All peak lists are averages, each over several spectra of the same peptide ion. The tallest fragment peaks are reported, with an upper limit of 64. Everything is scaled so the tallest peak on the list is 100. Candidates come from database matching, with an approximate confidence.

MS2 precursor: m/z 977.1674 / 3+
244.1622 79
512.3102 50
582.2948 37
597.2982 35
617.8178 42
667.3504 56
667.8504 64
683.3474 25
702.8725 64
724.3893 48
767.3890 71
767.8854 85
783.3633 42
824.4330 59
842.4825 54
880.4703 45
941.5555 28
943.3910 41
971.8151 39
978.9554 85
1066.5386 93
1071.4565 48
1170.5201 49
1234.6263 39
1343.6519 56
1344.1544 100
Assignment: RLEIPDNIDPAVAEIIVQC[+57.0215]WHTDPK (confidence 99%)
Molecular formula: C130H205N35O40S
Monoisotopic mass: 2928.4804 Da
Bonds covered: 13 of 24
Order not fixed by the main ion series: R1-I4, P5-D6, N7-D9, W20-D23, P24-K25
Assigned peaks: 244.1622: y2, 512.3102: b4, 582.2948: b10++, 617.8178: b11++, 667.3504: b12++, 667.8504: b12++ iso1, 702.8725: b13++, 724.3893: b6, 767.3890: b14++, 767.8854: b14++ iso1, 783.3633: y6, 880.4703: b16++, 943.3910: y7, 1066.5386: b9, 1071.4565: y8, 1170.5201: y9, 1234.6263: b11, 1343.6519: b23++, 1344.1544: b23++ iso1

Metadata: The sample comes from Zea mays. Ion dissociation was performed by CID.